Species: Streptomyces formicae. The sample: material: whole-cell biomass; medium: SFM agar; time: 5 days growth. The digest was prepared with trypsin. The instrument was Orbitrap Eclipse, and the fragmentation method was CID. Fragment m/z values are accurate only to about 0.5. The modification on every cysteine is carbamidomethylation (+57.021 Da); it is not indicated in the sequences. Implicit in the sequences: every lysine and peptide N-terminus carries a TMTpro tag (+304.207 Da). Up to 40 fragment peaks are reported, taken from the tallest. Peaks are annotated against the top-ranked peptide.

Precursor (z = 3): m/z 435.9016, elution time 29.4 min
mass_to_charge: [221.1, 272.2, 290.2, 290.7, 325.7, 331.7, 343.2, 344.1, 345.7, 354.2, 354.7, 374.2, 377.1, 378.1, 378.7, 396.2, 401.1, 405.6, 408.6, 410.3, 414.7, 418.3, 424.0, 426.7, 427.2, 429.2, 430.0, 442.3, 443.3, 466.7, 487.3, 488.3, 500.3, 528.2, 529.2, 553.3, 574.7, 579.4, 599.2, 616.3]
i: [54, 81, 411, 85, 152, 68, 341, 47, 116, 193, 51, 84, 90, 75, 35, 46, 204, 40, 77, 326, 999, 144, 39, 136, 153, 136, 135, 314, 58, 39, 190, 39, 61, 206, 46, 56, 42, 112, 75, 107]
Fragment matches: 374.2 (y3 +AQR) | 487.3 (y4 +L) | 616.3 (y5 +E) | 377.1 (y6++ +H) | 553.3 (b2 +TM[Oxidation]) | 345.7 (b3++ +H) | 410.3 (b4++ +E) | 466.7 (b5++ +L) | 488.3 (y4 M+1)
First choice: TM[Oxidation]HELAQR (confidence 99%)
Modified residues: oxidation on M2
Share of listed intensity explained: 19%
Bonds covered: 4 of 7
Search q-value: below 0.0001
Organism: Streptomyces formicae
Stretches of unproven order: T1-M2, A6-R8